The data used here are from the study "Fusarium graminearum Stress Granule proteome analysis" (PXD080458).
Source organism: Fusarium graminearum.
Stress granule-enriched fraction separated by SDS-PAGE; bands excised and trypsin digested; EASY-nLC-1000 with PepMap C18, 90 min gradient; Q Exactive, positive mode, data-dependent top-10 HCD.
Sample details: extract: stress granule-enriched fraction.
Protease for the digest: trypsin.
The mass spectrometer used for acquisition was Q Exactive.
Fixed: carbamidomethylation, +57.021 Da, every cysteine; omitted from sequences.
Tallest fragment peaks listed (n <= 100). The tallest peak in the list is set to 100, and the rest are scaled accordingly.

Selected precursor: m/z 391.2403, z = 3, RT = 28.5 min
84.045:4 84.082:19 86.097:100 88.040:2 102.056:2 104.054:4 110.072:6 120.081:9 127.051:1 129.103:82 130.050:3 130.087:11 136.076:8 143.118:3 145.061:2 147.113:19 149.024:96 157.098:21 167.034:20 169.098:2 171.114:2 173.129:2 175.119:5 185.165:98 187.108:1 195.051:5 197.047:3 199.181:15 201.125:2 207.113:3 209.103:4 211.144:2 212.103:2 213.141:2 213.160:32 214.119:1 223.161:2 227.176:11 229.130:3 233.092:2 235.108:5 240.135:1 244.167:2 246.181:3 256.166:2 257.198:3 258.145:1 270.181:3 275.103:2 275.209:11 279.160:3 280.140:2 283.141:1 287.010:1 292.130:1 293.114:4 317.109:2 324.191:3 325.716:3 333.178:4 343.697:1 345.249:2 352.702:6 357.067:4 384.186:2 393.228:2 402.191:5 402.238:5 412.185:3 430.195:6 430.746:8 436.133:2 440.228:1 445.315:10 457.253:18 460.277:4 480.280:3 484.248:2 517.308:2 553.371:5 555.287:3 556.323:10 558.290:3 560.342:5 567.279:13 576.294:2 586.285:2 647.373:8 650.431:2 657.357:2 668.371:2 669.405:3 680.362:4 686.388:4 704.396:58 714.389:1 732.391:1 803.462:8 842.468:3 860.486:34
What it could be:
#1 VLVGVGSDGLKK	99%
Modifications: none | Formula: C52H94N14O16 | Backbone bonds with an ion: 9 of 11
Peak identities: immonium K-NH3 84.082; immonium L/I 86.097; immonium D 88.040; internal GS-H2O 127.051; y(1)-H2O 129.103; y(1)-NH3 130.087; internal GL-CO 143.118; internal GS 145.061; y(1) 147.113; internal VG 157.098; internal GL 171.114; a(2) 185.165; b(2) 213.160; internal GVG 214.119; y(4)++ 223.161; internal VGV 256.166; y(2)-H2O 257.198; internal LVG 270.181; y(2) 275.209; internal GSDG 317.109; y(6)++ 324.191; y(7)-H2O++ 343.697; y(7)++ 352.702; y(8)-H2O++ 393.228; y(8)++ 402.238; y(9)++ 430.746; y(4) 445.315; y(10)++ 480.280; y(5) 560.342; y(6) 647.373; y(7)-H2O 686.388; y(7) 704.396; y(8) 803.462; y(9)-H2O 842.468; y(9) 860.486